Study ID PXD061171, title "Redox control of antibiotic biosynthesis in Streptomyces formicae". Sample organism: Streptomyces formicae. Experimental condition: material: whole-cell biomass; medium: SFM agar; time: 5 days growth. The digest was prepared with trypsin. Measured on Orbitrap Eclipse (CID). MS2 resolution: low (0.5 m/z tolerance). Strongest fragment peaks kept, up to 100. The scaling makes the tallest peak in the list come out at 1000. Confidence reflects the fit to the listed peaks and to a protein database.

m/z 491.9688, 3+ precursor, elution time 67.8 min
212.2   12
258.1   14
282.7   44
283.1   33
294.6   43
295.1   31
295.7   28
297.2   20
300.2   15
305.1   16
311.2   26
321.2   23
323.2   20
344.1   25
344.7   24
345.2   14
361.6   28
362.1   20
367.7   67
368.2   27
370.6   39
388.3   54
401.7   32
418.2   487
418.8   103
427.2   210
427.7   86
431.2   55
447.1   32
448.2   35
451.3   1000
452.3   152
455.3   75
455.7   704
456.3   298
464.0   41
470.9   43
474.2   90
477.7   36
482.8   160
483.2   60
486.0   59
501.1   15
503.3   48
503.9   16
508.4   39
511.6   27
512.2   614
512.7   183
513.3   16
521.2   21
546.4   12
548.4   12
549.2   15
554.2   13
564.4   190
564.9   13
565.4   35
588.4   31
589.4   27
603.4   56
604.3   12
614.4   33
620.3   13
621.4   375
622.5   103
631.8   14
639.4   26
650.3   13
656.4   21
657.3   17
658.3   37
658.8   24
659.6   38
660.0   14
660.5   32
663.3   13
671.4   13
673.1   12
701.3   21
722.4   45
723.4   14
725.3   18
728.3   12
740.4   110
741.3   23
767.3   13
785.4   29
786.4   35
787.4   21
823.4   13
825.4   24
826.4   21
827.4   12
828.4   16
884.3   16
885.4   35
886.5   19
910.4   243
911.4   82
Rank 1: (+304.21)-NGYTLGLK(+304.21) [0.99]
Elemental formula: C55[13C]14H114N12[15N]4O18
Calculated monoisotopic mass: 1472.8848 Da
Precursor mass error: -0.2 ppm
Matched intensity: 61%
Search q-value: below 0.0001
Protein match: Alpha-amylase (KY5_2222, A0A291Q620)
Position in protein: 322-329
Order not fixed by the main ion series: N1-Y3
Fragment matches: 367.7 y4++; 418.2 y5++; 427.2 b5++; 448.2 a2; 451.3 y1; 452.3 y1 isotope; 455.7 b6++; 512.2 b7++; 564.4 y2; 603.4 y3-H2O; 604.3 y3-H2O isotope; 621.4 y3; 622.5 y3 isotope; 639.4 b3; 722.4 b4-H2O; 723.4 b4-H2O isotope; 740.4 b4; 741.3 b4 isotope; 910.4 b6; 911.4 b6 isotope